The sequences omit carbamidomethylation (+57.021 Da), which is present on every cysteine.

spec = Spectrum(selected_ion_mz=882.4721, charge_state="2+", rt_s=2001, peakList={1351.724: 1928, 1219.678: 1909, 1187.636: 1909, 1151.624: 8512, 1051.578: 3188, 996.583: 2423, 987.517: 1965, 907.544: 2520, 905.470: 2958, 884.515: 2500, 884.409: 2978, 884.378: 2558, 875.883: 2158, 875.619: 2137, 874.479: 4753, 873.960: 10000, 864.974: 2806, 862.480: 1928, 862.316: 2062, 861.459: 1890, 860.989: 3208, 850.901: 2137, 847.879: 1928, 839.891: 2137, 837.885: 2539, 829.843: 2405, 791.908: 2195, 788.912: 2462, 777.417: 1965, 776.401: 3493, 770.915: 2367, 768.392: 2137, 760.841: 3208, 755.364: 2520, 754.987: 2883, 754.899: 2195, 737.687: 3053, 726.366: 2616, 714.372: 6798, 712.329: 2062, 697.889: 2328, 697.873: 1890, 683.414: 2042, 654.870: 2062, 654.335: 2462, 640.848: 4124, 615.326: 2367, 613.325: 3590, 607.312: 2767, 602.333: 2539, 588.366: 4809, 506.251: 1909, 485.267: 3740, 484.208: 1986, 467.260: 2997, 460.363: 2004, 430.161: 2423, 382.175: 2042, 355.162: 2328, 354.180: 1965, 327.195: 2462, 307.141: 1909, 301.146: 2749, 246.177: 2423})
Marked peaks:
246.177,y2
588.366,y5
1151.624,y10
776.401,y14 2+
485.267,b5
613.325,b6
714.372,b7
467.260,b5-H2O
873.960,precursor-NH3 2+
301.146,internal-VNS
Hits:
1. IVNSAQTGSFK[Carbamyl]QLTVK (prob. 35%)
2. none of these (prob. 65%)

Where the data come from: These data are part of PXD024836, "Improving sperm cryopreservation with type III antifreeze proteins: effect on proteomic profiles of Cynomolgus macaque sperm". Sample details: organism: Macaca fascicularis; material: sperm. Cleaved with trypsin. MS used: timsTOF Pro.